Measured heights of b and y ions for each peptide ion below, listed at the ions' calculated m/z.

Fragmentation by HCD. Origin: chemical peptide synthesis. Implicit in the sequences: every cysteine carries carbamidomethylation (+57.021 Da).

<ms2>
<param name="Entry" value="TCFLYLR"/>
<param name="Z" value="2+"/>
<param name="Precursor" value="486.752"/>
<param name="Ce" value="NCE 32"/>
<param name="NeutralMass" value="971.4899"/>
<Mz>175.119 262.086 288.203 409.154 436.228 451.266 564.350 711.419 871.449</Mz>
<h>14 26 6 4 4 24 48 100 11</h>
<assignment>"y1+" "b2+" "y2+" "b3+" "y6++" "y3+" "y4+" "y5+" "y6+"</assignment>
</ms2>

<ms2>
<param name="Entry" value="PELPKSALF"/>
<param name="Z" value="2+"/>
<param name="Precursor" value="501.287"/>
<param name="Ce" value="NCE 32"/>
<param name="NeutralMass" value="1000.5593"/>
<Mz>166.086 227.103 279.170 340.187 362.205 437.239 662.387 723.404 775.471 836.488 904.514</Mz>
<h>52 100 11 24 13 6 66 21 29 11 11</h>
<assignment>"y1+" "b2+" "y2+" "b3+" "b7++" "y4+" "y6+" "b7+" "y7+" "b8+" "y8+"</assignment>
</ms2>

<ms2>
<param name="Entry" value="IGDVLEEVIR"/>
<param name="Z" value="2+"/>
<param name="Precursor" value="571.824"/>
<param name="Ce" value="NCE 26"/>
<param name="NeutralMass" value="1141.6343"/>
<Mz>171.113 175.119 286.140 288.203 379.724 385.208 387.271 429.258 486.772 498.292 515.282 516.314 627.335 645.357 756.377 758.441 855.446 857.509 968.530 972.536 1029.557</Mz>
<h>22 12 57 9 4 46 9 2 3 17 1 25 7 78 2 100 4 18 2 27 51</h>
<assignment>"b2+" "y1+" "b3+" "y2+" "y6++" "b4+" "y3+" "y7++" "y8++" "b5+" "y9++" "y4+" "b6+" "y5+" "b7+" "y6+" "b8+" "y7+" "b9+" "y8+" "y9+"</assignment>
</ms2>

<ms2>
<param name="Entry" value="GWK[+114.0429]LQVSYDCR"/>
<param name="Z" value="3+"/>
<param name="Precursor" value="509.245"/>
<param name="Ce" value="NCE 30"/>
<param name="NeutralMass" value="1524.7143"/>
<Mz>243.627 244.108 300.169 307.124 335.150 350.640 364.198 450.177 486.246 599.330 613.240 641.814 700.272 727.389 799.340 826.457 913.489 927.399 1040.483</Mz>
<h>1 17 4 5 64 3 5 33 23 15 45 7 100 24 38 4 1 8 2</h>
<assignment>"b3++" "b2+" "b4++" "y4++" "y2+" "y5++" "b5++" "y3+" "b3+" "b4+" "y4+" "y9++" "y5+" "b5+" "y6+" "b6+" "b7+" "y7+" "y8+"</assignment>
</ms2>

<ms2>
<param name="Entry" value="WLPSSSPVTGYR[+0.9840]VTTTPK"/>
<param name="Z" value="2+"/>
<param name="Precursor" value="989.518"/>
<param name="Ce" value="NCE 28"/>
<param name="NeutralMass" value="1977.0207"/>
<Mz>244.166 300.171 345.213 446.261 547.309 646.377 658.320 660.862 704.378 803.462 839.936 896.478 966.525 1023.547 1124.595 1223.663 1320.716 1407.748 1494.780 1581.812 1678.865</Mz>
<h>14 9 3 3 6 6 2 8 1 3 100 5 2 9 11 2 33 7 4 1 10</h>
<assignment>"y2+" "b2+" "y3+" "y4+" "y5+" "y6+" "b6+" "y12++" "y13++" "y7+" "y16++" "y17++" "y8+" "y9+" "y10+" "y11+" "y12+" "y13+" "y14+" "y15+" "y16+"</assignment>
</ms2>

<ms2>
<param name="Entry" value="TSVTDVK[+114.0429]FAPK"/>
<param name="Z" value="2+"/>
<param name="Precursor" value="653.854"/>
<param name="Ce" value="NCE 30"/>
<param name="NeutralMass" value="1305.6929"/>
<Mz>147.113 189.087 244.166 288.155 315.203 389.203 462.271 504.230 510.280 559.814 603.330 704.409 803.477 918.504 1019.552 1063.542 1118.620 1205.652</Mz>
<h>12 35 40 9 15 6 18 5 16 11 5 28 25 44 100 5 22 4</h>
<assignment>"y1+" "b2+" "y2+" "b3+" "y3+" "b4+" "y4+" "b5+" "y8++" "y9++" "y10++" "y5+" "y6+" "y7+" "y8+" "b9+" "y9+" "y10+"</assignment>
</ms2>

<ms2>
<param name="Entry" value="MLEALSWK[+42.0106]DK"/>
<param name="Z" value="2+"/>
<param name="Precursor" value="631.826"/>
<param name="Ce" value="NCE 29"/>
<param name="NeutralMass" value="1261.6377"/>
<Mz>147.113 245.132 262.140 353.182 374.174 409.724 432.245 445.212 558.296 566.306 618.325 705.357 818.441 889.478 1001.512 1018.520 1131.604</Mz>
<h>2 57 7 1 28 2 19 19 4 2 23 72 45 58 4 100 17</h>
<assignment>"y1+" "b2+" "y2+" "y5++" "b3+" "y6++" "y3+" "b4+" "b5+" "y9++" "y4+" "y5+" "y6+" "y7+" "b8+" "y8+" "y9+"</assignment>
</ms2>

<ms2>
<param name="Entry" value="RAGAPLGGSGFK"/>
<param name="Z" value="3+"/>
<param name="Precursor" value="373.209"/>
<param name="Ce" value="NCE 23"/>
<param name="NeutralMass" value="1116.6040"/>
<Mz>147.113 227.132 276.642 285.167 294.181 312.185 351.203 356.204 381.711 438.235 453.257 495.256 552.278 566.341 665.362</Mz>
<h>2 16 2 1 2 2 3 100 8 4 7 8 72 5 10</h>
<assignment>"y1+" "b5++" "y6++" "b3+" "y2+" "b7++" "y3+" "b4+" "y8++" "y4+" "b5+" "y5+" "y6+" "b6+" "y7+"</assignment>
</ms2>

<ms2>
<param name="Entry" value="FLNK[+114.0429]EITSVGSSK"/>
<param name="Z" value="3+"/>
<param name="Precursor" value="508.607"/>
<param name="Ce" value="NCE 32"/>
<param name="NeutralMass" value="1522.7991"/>
<Mz>147.113 161.092 234.145 239.137 261.160 309.174 321.177 333.177 373.695 375.203 378.198 477.267 480.761 524.277 564.299 575.309 617.341 632.331 665.346 688.873 689.354 746.383 778.430 859.467 907.473 1149.611</Mz>
<h>12 4 17 2 22 1 15 2 4 7 69 37 2 1 77 8 6 12 100 1 5 31 22 6 15 2</h>
<assignment>"y1+" "y3++" "y2+" "y5++" "b2+" "b4++" "y3+" "y7++" "b5++" "b3+" "y4+" "y5+" "b7++" "b8++" "y6+" "y10++" "b4+" "y11++" "y7+" "y12++" "b12++" "b5+" "y8+" "b6+" "y9+" "y10+"</assignment>
</ms2>